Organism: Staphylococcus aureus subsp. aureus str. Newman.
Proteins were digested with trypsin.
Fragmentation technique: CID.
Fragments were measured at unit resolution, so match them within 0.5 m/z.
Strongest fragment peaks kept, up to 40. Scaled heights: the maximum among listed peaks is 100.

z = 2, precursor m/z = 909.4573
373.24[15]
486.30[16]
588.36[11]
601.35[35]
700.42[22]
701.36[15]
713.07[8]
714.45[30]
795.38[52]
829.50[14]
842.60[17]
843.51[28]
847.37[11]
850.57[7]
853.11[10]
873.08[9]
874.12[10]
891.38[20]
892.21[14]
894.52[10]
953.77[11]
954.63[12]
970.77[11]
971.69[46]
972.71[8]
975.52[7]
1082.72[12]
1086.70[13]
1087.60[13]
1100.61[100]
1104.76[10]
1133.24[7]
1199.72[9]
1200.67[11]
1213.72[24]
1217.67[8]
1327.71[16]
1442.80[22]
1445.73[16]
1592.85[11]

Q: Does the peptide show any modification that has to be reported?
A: Yes, it is modified: a heavy SILAC label on K15.

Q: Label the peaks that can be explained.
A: y3 +FAK(+8.01) at 373.24; y4 +L at 486.30; y5 +D at 601.35; y6 +I at 714.45; y7 +E at 843.51; y8 +Q at 971.69; y9 +E at 1100.61; y10 +L at 1213.72; y11 +N at 1327.71; y12 +D at 1442.80; y13²⁺ +F at 795.38; b7 at 847.37; b8 +Q at 975.52; b10 +EI at 1217.67; b12 +DL at 1445.73; b13 +F at 1592.85; y12-H2O²⁺ at 713.07; b5-NH3 at 588.36; b6-H2O at 700.42; y8 iso1 at 972.71

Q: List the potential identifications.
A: EVFDNLEQEIDLFAK(+8.01) (high)

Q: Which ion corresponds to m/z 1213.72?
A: The peak at m/z 1213.72 belongs to y10, i.e. the last 10 residues (LEQEIDLFAK), charge 1+.

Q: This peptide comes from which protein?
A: YpoC-like domain-containing protein (NWMN_1362, A0A0H3K8K3), residues 7 to 21.

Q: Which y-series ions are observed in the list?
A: y3, y4, y5, y6, y7, y8, y9, y10, y11, y12 and y13.